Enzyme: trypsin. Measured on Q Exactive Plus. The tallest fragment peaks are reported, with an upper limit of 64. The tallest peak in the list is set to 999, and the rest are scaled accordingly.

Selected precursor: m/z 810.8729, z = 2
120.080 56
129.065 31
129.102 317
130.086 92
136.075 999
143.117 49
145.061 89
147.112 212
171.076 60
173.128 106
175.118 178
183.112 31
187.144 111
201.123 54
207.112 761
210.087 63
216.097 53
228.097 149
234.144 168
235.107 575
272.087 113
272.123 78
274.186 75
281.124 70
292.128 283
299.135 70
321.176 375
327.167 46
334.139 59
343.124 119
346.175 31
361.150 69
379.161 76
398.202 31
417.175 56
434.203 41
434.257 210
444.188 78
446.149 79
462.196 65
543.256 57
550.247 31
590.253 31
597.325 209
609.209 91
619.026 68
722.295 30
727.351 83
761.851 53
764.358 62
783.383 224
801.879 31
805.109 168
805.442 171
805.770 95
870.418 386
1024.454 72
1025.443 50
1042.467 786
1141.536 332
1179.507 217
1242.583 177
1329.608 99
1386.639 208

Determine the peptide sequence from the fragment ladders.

The uncharged mass of the precursor at m/z 810.8729 (2+) is 1619.731 Da.

From a start of water plus a proton (19.018), the y ions read from the C-terminal end:
y1 147.112: +128.094 = K
y2 234.144: +87.032 = S
y3 321.176: +87.032 = S
y4 434.257: +113.081 = L/I
y5 597.325: +163.068 = Y
y7 783.383: +186.058 = perhaps A + D, or E + G (order unknown)
y8 870.418: +87.035 = S
y9 1042.467: +172.049 = D(+57.02)
y10 1141.536: +99.069 = V
y11 1242.583: +101.047 = T
y12 1329.608: +87.025 = S
y13 1386.639: +57.031 = G
Delta mass, final y ion to intact peptide (MH+): 234.10 = perhaps A + Y, or F + S, or H + P (order unknown)

b series, read from the N-terminus, beginning at a proton (1.007):
b2 235.107: +234.100 = perhaps A + Y, or F + S, or H + P (order unknown)
b3 292.128: +57.021 = G
b4 379.161: +87.033 = S

Result: [234.100]GSTVD(+57.02)S[186.058]YLSSK, incomplete where a mass is shown. I and L are not distinguished.

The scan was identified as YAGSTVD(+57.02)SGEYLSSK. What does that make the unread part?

- YA: calculated 234.100, observed 234.100
- GE: calculated 186.064, observed 186.058
The whole peptide comes to 1619.731 Da, against 1619.731 measured.

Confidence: good
Peak assignments: 129.065: int. AG, 129.102: y1-H2O, 130.086: y1-NH3, 136.075: imm Y, 145.061: int. GS, 147.112: y1, 173.128: int. TV-CO, 183.112: int. TV-H2O, 201.123: int. TV, 207.112: a2, 216.097: int. AGS, 234.144: y2, 235.107: b2, 272.123: int. VD(+57.02), 292.128: b3, 321.176: y3, 361.150: b4-H2O, 379.161: b4, 434.257: y4, 446.149: int. D(+57.02)SGE, 462.196: b5-H2O, 597.325: y5, 783.383: y7, 870.418: y8, 1024.454: y9-H2O, 1025.443: y9-NH3, 1042.467: y9, 1141.536: y10, 1242.583: y11, 1329.608: y12, 1386.639: y13